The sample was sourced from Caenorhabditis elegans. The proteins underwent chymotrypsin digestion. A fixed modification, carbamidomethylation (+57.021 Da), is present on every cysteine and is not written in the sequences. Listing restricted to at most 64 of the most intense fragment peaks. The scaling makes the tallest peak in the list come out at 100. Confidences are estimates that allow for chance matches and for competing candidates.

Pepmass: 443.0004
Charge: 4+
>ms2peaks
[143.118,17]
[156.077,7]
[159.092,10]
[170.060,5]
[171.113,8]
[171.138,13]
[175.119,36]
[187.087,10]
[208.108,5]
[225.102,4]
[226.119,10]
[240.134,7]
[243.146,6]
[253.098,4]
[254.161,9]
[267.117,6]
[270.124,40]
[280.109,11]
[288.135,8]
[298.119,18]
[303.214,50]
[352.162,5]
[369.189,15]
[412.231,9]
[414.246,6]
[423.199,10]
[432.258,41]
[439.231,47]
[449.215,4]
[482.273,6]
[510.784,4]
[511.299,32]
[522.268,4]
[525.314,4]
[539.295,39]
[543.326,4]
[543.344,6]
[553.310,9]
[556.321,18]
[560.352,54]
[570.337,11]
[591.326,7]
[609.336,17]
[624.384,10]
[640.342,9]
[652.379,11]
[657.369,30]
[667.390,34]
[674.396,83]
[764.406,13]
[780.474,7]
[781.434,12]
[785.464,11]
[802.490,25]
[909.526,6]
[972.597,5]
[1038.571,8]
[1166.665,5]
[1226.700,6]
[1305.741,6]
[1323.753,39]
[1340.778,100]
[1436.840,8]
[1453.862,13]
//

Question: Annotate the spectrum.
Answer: 175.119 (y1 +R) | 303.214 (y2 +K) | 432.258 (y3 +E) | 560.352 (y4 +K) | 674.396 (y5 +N) | 802.490 (y6 +K) | 972.597 (y8 +AV) | 1340.778 (y11 +PRD) | 1453.862 (y12 +I) | 414.246 (y3-H2O) | 543.326 (y4-NH3) | 657.369 (y5-NH3) | 785.464 (y6-NH3) | 1226.700 (y10-NH3) | 1323.753 (y11-NH3) | 1436.840 (y12-NH3) | 298.119 (b2-H2O) | 539.295 (b9-H2O++) | 288.135 (a2) | 143.118 (int AV-CO) | 171.113 (int AV) | 243.146 (int KN) | 254.161 (int PR) | 369.189 (int PRD) | 482.273 (int IPRD) | 667.390 (int PRDAVK) | 159.092 (immonium W)

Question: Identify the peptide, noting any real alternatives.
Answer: EWIPRDAVKNKEKR
Conf.: high